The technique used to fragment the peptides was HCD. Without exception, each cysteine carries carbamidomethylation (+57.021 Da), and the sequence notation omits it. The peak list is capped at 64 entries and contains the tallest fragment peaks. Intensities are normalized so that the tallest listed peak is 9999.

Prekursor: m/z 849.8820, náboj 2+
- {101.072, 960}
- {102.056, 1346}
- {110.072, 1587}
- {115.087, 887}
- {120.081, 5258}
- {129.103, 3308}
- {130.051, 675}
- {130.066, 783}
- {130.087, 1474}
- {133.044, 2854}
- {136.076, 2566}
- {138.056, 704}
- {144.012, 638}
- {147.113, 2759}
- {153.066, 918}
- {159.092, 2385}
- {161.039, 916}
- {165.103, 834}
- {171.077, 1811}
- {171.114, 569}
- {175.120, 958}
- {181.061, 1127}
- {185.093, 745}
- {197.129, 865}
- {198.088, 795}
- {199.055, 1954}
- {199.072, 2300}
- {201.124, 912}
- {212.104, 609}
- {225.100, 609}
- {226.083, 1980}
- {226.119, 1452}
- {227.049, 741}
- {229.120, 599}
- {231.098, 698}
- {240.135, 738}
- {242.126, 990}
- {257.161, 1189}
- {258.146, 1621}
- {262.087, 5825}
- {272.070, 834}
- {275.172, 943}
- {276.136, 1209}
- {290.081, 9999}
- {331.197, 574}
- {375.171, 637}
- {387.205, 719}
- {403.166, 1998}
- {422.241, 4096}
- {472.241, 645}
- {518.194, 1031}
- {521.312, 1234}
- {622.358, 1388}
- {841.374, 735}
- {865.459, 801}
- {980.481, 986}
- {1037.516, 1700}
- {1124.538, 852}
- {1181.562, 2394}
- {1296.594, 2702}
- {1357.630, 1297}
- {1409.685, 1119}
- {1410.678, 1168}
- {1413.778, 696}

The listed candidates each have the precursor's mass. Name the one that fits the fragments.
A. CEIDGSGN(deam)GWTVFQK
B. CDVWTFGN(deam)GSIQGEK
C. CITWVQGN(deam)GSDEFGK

Choose A, CEIDGSGN(deam)GWTVFQK. b and y ions with a match: 15 for A, 1 for B and 2 for C.

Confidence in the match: high, 99%
What each peak is: 101.072 [imm Q], 102.056 [imm E], 120.081 [imm F], 129.103 [y1-H2O], 130.087 [y1-NH3], 133.044 [a1], 147.113 [y1], 159.092 [imm W], 201.124 [internal TV], 229.120 [internal ID], 257.161 [y2-H2O], 258.146 [y2-NH3], 262.087 [a2], 272.070 [b2-H2O], 275.172 [y2], 276.136 [internal FQ], 290.081 [b2], 375.171 [a3], 387.205 [internal WTV], 403.166 [b3], 422.241 [y3], 518.194 [b4], 521.312 [y4], 622.358 [y5], 865.459 [y7], 980.481 [y8], 1037.516 [y9], 1124.538 [y10], 1181.562 [y11], 1296.594 [y12], 1409.685 [y13], 1410.678 [y13 M+1]